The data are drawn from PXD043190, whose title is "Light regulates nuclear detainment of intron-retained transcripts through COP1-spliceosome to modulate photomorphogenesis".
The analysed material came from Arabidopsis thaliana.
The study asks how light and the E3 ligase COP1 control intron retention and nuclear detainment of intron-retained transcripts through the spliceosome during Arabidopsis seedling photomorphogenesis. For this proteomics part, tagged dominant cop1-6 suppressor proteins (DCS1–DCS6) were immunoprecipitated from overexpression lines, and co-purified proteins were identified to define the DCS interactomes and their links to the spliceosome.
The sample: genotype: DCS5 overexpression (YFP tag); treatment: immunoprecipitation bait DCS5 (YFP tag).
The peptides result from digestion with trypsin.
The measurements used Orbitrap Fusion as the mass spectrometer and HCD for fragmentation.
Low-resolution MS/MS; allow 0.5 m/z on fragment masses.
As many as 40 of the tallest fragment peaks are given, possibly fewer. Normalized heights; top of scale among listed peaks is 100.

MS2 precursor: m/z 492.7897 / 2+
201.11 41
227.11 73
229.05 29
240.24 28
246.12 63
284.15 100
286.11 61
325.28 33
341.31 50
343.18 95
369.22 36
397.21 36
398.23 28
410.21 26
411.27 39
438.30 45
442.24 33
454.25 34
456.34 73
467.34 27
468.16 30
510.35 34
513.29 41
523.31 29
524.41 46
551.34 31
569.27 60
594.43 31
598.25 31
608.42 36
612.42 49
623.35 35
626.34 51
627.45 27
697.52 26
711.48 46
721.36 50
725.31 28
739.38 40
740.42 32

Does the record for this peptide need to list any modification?
No modifications to list.

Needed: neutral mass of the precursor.
From (m/z − 1.00728) × 2 we get 983.565 Da.

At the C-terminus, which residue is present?
The residue is glutamine (Q).

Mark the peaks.
246.12 → y2 +VQ
227.11 → b2 +IL
284.15 → b3 +G
397.21 → b4 +L
454.25 → b5 +G
569.27 → b6 +D
739.38 → b8 +LG
229.05 → y2-NH3

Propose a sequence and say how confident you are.
* ILGLGDLGVQ - 95%

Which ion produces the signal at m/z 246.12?
At m/z 246.12 the ion is y2, which denotes the last 2 residues (VQ), charge 1+.

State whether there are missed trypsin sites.
No site was missed.